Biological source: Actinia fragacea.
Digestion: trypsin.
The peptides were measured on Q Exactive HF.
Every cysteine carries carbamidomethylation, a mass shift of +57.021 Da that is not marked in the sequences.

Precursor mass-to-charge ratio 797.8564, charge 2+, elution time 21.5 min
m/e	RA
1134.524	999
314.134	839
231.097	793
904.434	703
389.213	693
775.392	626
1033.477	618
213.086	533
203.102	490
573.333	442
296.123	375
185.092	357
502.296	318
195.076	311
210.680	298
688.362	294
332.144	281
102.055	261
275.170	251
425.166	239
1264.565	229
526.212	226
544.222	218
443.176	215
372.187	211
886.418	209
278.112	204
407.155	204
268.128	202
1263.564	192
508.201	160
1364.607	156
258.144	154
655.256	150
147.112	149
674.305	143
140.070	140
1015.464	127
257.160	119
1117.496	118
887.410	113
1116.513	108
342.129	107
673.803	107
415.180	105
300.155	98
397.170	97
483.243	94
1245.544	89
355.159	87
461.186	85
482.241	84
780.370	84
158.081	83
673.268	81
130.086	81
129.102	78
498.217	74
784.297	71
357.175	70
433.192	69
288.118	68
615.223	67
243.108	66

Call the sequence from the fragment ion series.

The neutral mass calculated from the precursor m/z 797.8564 and charge 2+ is 1593.698 Da.

We read the y series from the C-terminus, starting from water plus a proton (19.018):
y1 147.112: +128.094 = K
y2 275.170: +128.058 = Q
y3 389.213: +114.043 = N
y4 502.296: +113.083 = L/I
y5 573.333: +71.037 = A
y6 688.362: +115.029 = D
y7 775.392: +87.030 = S
y8 904.434: +129.042 = E
y9 1033.477: +129.043 = E
y10 1134.524: +101.047 = T
y11 1263.564: +129.040 = E
y12 1364.607: +101.043 = T
What remains between the final y ion and the whole peptide (MH+)? 230.10 = a gap consistent with E + T, or M + V

Start at 1.007 (a proton) and follow the b series from the N-terminus:
b2 231.097: +230.090 = a gap consistent with E + T, or M + V
b3 332.144: +101.047 = T
b4 461.186: +129.042 = E

So far the sequence reads {230.090}TETEESDALNQK, with masses in place of the unread parts. L is written for L/I.

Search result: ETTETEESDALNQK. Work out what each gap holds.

- ET: calculated 230.090, observed 230.090
Its calculated mass is 1593.701 Da, and the precursor gives 1593.698.

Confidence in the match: confident, 99%
Annotated peaks: 1134.524 y10, 314.134 b3-H2O, 231.097 b2, 904.434 y8, 389.213 y3, 775.392 y7, 1033.477 y9, 213.086 b2-H2O, 203.102 a2, 573.333 y5, 502.296 y4, 688.362 y6, 332.144 b3, 102.055 a1, 275.170 y2, 1264.565 y11 isotope, 544.222 b5-H2O, 443.176 b4-H2O, 372.187 y3-NH3, 886.418 y8-H2O, 1263.564 y11, 1364.607 y12, 258.144 y2-NH3, 147.112 y1, 674.305 y12-H2O++ isotope, 1015.464 y9-H2O, 257.160 y2-H2O, 1117.496 y10-NH3, 887.410 y8-NH3, 1116.513 y10-H2O, 673.803 y12-H2O++, 300.155 int. DAL, 461.186 b4, 673.268 b6-H2O, 130.086 y1-NH3, 129.102 y1-H2O, 433.192 a4, 243.108 int. NQ